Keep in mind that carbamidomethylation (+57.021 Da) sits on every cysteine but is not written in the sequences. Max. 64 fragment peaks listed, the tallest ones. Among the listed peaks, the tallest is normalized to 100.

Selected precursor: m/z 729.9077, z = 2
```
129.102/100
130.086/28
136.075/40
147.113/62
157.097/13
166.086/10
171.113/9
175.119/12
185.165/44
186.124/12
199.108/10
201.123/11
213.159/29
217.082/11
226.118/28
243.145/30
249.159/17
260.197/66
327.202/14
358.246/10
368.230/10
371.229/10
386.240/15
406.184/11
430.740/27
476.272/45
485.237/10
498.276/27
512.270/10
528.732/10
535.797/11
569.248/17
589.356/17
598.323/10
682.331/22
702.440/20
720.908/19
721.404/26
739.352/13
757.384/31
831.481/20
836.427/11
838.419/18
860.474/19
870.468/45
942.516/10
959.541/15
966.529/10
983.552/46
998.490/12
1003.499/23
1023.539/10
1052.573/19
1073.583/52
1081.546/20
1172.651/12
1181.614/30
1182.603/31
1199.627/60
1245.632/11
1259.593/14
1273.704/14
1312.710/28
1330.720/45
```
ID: KGTVNQELLSELK
How sure: strong
Modifications: none; Chemical formula: C63H111N17O22; Error: -5.6 ppm; Share of listed intensity explained: 64%; Cleavages seen: 12 of 12; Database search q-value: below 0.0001; Neutral mass: 1457.801 Da
Ion assignments: 129.10 = y1-H2O | 260.20 = y2 | 147.11 = y1 | 1199.63 = b11 | 1073.58 = y9 | 983.55 = b9 | 1330.72 = y12 | 870.47 = b8 | 476.27 = y4 | 757.38 = b7 | 1182.60 = b11-NH3 | 1181.61 = b11-H2O | 1312.71 = b12 | 130.09 = y1-NH3 | 721.40 = precursor-NH3²⁺ | 831.48 = y7 | 702.44 = y6 | 1052.57 = b10-H2O | 720.91 = precursor-H2O²⁺ | 589.36 = y5 | 386.24 = b4 | 959.54 = y8 | 1273.70 = y11 | 186.12 = b2 | 1172.65 = y10 | 535.80 = b10²⁺ | 201.12 = int TV | 217.08 = int SE | 485.24 = int NQEL | 368.23 = b4-H2O | 371.23 = y3-H2O | 358.25 = a4 | 942.52 = y8-NH3 | 966.53 = b9-NH3
Likely interfering peptide: LVNKPGNHYIGVF [z=2] - 166.09 = y1 | 213.16 = b2 | 327.20 = b3 | 598.32 = y5 | 860.47 = b8 | 1003.50 = y9 | 1023.54 = b9 | 1245.63 = y11

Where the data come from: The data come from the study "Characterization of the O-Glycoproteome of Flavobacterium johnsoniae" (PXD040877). Sample species: Flavobacterium johnsoniae UW101. Sample details: strain: UW101; extract: SDS-PAGE gel bands, trypsin digest. The protein sample was treated with trypsin for digestion. Tandem mass spectra were obtained on Orbitrap Fusion Lumos.